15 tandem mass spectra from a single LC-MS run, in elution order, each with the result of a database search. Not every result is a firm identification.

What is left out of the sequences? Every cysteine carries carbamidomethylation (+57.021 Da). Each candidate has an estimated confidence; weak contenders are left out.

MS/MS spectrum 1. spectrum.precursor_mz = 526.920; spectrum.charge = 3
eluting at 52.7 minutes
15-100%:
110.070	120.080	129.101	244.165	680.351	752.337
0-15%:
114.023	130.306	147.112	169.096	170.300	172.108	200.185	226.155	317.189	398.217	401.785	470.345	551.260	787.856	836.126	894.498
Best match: FLHAGPGFGGSCFPK
P(correct): 0.90
Alternatives: none in contention
Peak annotations:
imm H: 110.070
imm F: 120.080
y(1)-H2O: 129.101
y(1): 147.112
y(2)-H2O: 226.155
y(2): 244.165
b(3): 398.217
y(4): 551.260
b(7): 680.351
y(7): 752.337

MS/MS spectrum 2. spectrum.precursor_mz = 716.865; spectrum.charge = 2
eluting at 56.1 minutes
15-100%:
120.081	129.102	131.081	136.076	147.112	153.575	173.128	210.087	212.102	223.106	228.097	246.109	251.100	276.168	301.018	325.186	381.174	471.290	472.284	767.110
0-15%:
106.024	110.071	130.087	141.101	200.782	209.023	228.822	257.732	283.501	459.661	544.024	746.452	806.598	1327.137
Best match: ASSYMFFKPNLK
P(correct): 0.90
Alternatives: none in contention
Peak annotations:
imm F: 120.081
y(1)-H2O: 129.102
y(1)-NH3: 130.087
a(2): 131.081
imm Y: 136.076
y(1): 147.112
int(PN): 212.102
int(SY-CO): 223.106
b(3)-H2O: 228.097
b(3): 246.109
int(SY): 251.100
int(FK): 276.168
int(PNL): 325.186
y(4): 471.290
y(6): 746.452

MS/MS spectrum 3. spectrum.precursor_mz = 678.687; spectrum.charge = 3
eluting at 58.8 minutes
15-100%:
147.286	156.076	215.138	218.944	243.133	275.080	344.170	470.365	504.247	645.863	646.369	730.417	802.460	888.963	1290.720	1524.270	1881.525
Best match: LEGGCQVPIAAHAILSGQGR
P(correct): 0.60
Alternatives: other, 0.40
Peak annotations:
a(2): 215.138
b(2): 243.133
int(GGC): 275.080
y(5): 504.247
y(13) 2+: 645.863
y(13) 2+ 13C: 646.369
y(7): 730.417
y(13): 1290.720

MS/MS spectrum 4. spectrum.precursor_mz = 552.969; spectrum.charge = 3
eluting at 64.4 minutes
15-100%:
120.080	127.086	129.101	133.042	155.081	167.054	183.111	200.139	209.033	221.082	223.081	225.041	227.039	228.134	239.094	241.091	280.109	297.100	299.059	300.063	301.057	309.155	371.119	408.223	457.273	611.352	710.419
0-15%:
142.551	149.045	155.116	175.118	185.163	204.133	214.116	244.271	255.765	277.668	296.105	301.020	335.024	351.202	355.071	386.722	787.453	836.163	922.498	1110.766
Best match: MKGPILCFVGPPGVGK
P(correct): 0.90
Alternatives: none in contention
Peak annotations:
imm F: 120.080
y(1)-H2O: 129.101
imm C(cam): 133.042
y(2): 204.133
y(6) 2+: 277.668
y(5): 457.273
y(7): 611.352
y(8): 710.419

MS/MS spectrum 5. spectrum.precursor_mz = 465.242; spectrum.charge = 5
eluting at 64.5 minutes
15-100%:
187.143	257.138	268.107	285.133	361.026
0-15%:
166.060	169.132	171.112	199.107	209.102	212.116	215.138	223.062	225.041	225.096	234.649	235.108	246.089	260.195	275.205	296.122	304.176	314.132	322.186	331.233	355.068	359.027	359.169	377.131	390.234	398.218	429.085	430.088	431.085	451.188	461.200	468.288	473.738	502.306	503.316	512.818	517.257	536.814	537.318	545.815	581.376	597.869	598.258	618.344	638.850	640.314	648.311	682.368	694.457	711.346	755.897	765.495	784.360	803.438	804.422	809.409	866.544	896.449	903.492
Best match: TIFHPTDFSADSHTALIHALK
P(correct): 0.99
Alternatives: none in contention
Peak annotations:
a(2): 187.143
b(2): 215.138
y(4) 2+: 234.649
y(2): 260.195
int(PTD-H2O): 296.122
int(PTD): 314.132
int(IHA): 322.186
y(3): 331.233
int(IFH): 398.218
int(HPTD): 451.188
int(PTDF): 461.200
y(4): 468.288
y(9) 2+: 502.306
y(10)-H2O 2+: 536.814
y(10)-H2O 2+ 13C: 537.318
y(10) 2+: 545.815
y(5): 581.376
y(12) 2+: 638.850
y(13) 2+: 682.368
y(6): 694.457
y(14) 2+: 755.897
y(7): 765.495
y(15)-H2O 2+: 804.422
y(8): 866.544

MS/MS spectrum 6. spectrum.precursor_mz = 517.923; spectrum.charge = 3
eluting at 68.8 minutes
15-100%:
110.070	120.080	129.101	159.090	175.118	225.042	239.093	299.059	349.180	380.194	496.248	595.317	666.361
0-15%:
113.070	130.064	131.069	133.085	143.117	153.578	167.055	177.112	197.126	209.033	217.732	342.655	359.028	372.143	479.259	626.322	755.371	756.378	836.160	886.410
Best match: LEHVFEMAVFSSR
P(correct): 0.99
Alternatives: none in contention
Peak annotations:
imm H: 110.070
imm F: 120.080
y(1): 175.118
y(3): 349.180
b(3): 380.194
b(4): 479.259
y(4): 496.248
y(5): 595.317
b(5): 626.322
y(6): 666.361
b(6): 755.371
b(7): 886.410

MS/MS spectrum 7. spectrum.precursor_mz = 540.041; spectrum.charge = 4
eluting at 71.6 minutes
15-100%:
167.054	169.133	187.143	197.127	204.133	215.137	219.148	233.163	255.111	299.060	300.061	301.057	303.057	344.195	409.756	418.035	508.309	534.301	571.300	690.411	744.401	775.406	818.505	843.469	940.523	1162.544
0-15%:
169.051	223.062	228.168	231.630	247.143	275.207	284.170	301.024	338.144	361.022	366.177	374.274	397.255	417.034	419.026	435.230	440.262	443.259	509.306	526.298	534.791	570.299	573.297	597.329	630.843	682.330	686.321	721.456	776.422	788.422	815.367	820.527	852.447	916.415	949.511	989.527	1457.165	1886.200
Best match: TLSPLHVPSGPMPVFAEHLK
P(correct): 0.90
Alternatives: none in contention
Peak annotations:
a(2): 187.143
b(2)-H2O: 197.127
b(2): 215.137
int(AEH): 338.144
int(PVF): 344.195
y(3): 397.255
int(SPLH): 435.230
y(4): 526.298
b(11)-H2O 2+: 534.791
y(5): 597.329
y(6): 744.401
y(7): 843.469
y(8): 940.523
b(10): 989.527

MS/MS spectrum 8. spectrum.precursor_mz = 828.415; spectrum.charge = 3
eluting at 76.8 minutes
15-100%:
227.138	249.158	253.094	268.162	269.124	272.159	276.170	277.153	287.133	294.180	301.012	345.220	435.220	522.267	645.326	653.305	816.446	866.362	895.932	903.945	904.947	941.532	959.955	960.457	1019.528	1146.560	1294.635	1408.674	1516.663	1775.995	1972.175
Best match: SAIYLQGTQLDFHKDLMGGNFK
P(correct): 0.90
Alternatives: none in contention
Peak annotations:
int(QGT-H2O): 269.124
b(3): 272.159
y(2)-H2O: 276.170
y(2)-NH3: 277.153
int(QGT): 287.133
y(2): 294.180
b(4): 435.220
y(5): 522.267
y(6): 653.305
y(16)-NH3 2+: 895.932
y(17)-NH3 2+: 959.955
y(17)-NH3 2+ 13C: 960.457
y(10): 1146.560
y(12): 1408.674

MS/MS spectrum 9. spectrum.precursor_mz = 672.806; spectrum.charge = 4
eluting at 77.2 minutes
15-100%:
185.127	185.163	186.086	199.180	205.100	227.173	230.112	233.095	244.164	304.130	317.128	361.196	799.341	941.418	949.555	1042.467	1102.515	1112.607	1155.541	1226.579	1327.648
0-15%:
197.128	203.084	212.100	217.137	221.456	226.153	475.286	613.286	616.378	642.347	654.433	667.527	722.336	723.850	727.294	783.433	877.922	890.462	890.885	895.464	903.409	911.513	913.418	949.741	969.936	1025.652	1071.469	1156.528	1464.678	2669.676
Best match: TMALMGQMAMTGHTAITAAGEHDWR
P(correct): 0.90
Alternatives: none in contention
Peak annotations:
int(AL): 185.127
int(GQ): 186.086
int(MA): 203.084
y(4) 3+: 205.100
b(2): 233.095
b(3): 304.130
int(MGQ): 317.128
y(2): 361.196
y(4): 613.286
y(13)-H2O 2+: 723.850
y(6): 799.341
y(8): 941.418
y(18)-NH3 2+: 969.936
y(9): 1042.467
y(10): 1155.541
y(11): 1226.579
y(12): 1327.648
y(13): 1464.678

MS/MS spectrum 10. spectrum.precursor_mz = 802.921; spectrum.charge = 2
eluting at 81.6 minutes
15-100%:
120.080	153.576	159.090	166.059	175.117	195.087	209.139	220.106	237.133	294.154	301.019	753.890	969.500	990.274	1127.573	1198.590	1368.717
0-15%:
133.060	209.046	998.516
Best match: VHGIASALELFYER
P(correct): 0.90
Alternatives: none in contention
Peak annotations:
imm F: 120.080
y(1): 175.117
int(HG): 195.087
a(2): 209.139
b(2): 237.133
b(3): 294.154
y(7): 969.500
y(9): 1127.573
y(10): 1198.590
y(12): 1368.717

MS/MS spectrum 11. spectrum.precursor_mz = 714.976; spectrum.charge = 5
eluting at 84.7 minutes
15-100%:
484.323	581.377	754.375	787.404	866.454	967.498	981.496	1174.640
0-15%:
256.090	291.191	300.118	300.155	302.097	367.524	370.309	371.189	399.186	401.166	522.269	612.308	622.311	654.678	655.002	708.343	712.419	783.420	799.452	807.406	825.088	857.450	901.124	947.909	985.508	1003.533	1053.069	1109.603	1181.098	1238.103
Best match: RPPMAMVNSDKGITNLHVPSDVIIDASMPPVIR
P(correct): 0.90
Alternatives: none in contention
Peak annotations:
y(5) 2+: 291.191
int(PSD): 300.118
int(IDA): 300.155
int(VPSD): 399.186
y(4): 484.323
y(5): 581.377
b(18) 3+: 654.678
y(6): 712.419
b(21) 3+: 754.375
b(22) 3+: 787.404
y(7): 799.452
b(23) 3+: 825.088
b(25) 3+: 901.124
y(9)-H2O: 967.498
b(18) 2+: 981.496
y(9): 985.508

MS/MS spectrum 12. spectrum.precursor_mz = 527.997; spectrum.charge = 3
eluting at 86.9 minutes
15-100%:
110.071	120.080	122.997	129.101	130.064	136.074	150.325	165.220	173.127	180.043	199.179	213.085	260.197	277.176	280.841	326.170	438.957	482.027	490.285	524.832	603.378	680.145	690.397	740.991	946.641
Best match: IKPDLVLLSLTEIK
P(correct): 0.90
Alternatives: none in contention
Peak annotations:
y(1)-H2O: 129.101
y(2): 260.197
y(4): 490.285
y(5): 603.378
y(6): 690.397

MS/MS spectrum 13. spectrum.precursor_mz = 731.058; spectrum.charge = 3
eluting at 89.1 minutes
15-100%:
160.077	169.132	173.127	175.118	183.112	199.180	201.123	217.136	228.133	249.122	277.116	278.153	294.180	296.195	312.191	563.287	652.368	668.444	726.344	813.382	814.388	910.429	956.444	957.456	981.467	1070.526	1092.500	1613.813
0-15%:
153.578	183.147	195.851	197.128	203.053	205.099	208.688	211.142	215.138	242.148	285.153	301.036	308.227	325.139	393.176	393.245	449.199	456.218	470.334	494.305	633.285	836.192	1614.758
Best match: VTLPLTVTGTVQAPSYGLDMK
P(correct): 0.90
Alternatives: none in contention
Peak annotations:
a(2): 173.127
b(2)-H2O: 183.112
b(2): 201.123
y(2): 278.153
int(TLP-H2O): 294.180
b(3)-H2O: 296.195
int(TLP): 312.191
y(3): 393.176
b(4)-H2O: 393.245
int(YGLD): 449.199
y(5): 563.287
int(PSYGLD): 633.285
y(6): 726.344
y(7): 813.382
y(8): 910.429
y(9): 981.467
y(10)-NH3: 1092.500

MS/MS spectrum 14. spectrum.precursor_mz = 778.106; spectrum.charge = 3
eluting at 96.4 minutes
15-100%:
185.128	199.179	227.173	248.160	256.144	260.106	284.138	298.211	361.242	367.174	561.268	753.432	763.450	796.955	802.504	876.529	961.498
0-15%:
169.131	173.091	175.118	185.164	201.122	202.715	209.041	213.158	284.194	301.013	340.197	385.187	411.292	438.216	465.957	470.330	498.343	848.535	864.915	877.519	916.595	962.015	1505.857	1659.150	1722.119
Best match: AILIVDDSPDQHLLLQSILTK
P(correct): 0.90
Alternatives: none in contention
Peak annotations:
b(2): 185.128
int(IV-CO): 185.164
int(IL-CO): 199.179
int(SI): 201.122
int(IV): 213.158
int(IL): 227.173
y(2): 248.160
b(3): 298.211
y(3): 361.242
b(4): 411.292
y(13) 2+: 753.432
y(14) 2+: 796.955
y(7): 802.504
y(17) 2+: 961.498
y(13): 1505.857

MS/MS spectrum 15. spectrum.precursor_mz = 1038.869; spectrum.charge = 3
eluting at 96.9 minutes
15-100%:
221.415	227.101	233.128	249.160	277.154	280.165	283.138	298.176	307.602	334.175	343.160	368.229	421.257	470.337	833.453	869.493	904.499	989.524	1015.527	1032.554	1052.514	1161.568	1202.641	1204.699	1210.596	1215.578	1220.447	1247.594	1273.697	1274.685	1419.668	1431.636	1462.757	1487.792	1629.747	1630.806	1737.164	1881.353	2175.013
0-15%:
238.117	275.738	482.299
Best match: IPIAHADGNYYTDPVTLAGLQANAQVVFR
P(correct): 0.90
Alternatives: none in contention
Peak annotations:
int(PVT-H2O): 280.165
int(PVT): 298.176
y(3): 421.257
int(PVTLA): 482.299
y(7): 833.453
y(8): 904.499
y(9)-NH3: 1015.527
y(9): 1032.554
b(10): 1052.514
b(11): 1215.578
y(12): 1273.697
b(13): 1431.636

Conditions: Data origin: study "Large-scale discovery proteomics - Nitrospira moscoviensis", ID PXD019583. The specimen is from Nitrospira moscoviensis. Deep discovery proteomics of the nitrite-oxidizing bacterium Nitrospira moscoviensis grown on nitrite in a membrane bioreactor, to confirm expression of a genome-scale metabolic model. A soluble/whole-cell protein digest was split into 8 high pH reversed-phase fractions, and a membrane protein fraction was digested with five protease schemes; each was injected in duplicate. Sample conditions: run type: fraction series; strain: M-1; genome: NZ_CP011801.1; material: cells; medium: NOB mineral salts medium with nitrite; setting: membrane bioreactor, steady state; extract: soluble protein fraction, high pH reversed-phase fractionated; fraction: high pH fraction 7. The proteins underwent trypsin digestion. Measurements were performed with Q Exactive as the instrument.